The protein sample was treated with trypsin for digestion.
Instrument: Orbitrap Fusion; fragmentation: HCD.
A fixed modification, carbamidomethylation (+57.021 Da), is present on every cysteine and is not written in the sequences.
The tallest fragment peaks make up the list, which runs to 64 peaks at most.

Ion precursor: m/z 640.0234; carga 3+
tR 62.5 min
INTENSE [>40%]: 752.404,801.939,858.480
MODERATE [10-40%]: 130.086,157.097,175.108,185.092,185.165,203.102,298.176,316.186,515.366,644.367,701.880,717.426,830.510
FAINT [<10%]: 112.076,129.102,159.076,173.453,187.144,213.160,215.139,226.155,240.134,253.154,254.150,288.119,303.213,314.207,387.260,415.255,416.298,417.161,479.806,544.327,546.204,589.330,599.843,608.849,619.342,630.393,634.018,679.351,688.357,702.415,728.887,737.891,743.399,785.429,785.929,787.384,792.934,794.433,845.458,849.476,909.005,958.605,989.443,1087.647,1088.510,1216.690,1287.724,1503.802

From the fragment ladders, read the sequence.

The precursor appears at m/z 640.0234 with charge 3+; its neutral mass is 1917.048 Da.

Start at 19.018 (water plus a proton) and follow the y series from the C-terminus:
y2 303.213: +284.195 = a mass that would fit K + R
y3 416.298: +113.085 = L/I
y4 515.366: +99.068 = V
y5 630.393: +115.027 = D
y6 717.426: +87.033 = S
y7 830.510: +113.084 = L/I
y8 958.605: +128.095 = K
y9 1087.647: +129.042 = E
y10 1216.690: +129.043 = E
y11 1287.724: +71.034 = A
y13 1503.802: +216.078 = a mass that would fit D + T, or E + S
Step from the final y ion to the whole peptide (MH+): 414.25 = a stretch that the mass alone does not identify

b-ion ladder, read starting at the N-terminus, from a single proton (1.007):
b2 203.102: +202.095 = a mass that would fit A + M, or T + T
b3 316.186: +113.084 = L/I
b4 415.255: +99.069 = V

These steps get as far as [gap 202.095]LV[gap 216.078]AEEKLSDVL[gap 284.195], leaving the gaps open. L is written for L/I.

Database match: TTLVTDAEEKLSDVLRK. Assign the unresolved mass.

202.095 Da is TT, whose residues add up to 202.095.
216.078 Da is TD, whose residues add up to 216.075.
284.195 Da is RK, whose residues add up to 284.196.
Its calculated mass is 1917.042 Da, and the precursor gives 1917.048.

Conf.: 99%
Peak labels: 129.102 y(1)-H2O, 130.086 y(1)-NH3, 175.108 a(2), 185.092 b(2)-H2O, 185.165 internal-LV-CO, 187.144 internal-TL-CO, 203.102 b(2), 213.160 internal-LV, 215.139 internal-TL, 288.119 internal-TDA, 298.176 b(3)-H2O, 303.213 y(2), 314.207 internal-TLV, 316.186 b(3), 387.260 a(4), 415.255 b(4), 416.298 y(3), 417.161 internal-TDAE, 479.806 y(8)++, 515.366 y(4), 544.327 y(9)++, 599.843 y(10)-H2O++, 608.849 y(10)++, 630.393 y(5), 634.018 parent-H2O+++, 644.367 y(11)++, 701.880 y(12)++, 717.426 y(6), 743.399 y(13)-H2O++, 752.404 y(13)++, 792.934 y(14)-H2O++, 801.939 y(14)++, 830.510 y(7), 849.476 y(15)-H2O++, 858.480 y(15)++, 909.005 y(16)++, 958.605 y(8), 1087.647 y(9), 1216.690 y(10), 1287.724 y(11), 1503.802 y(13)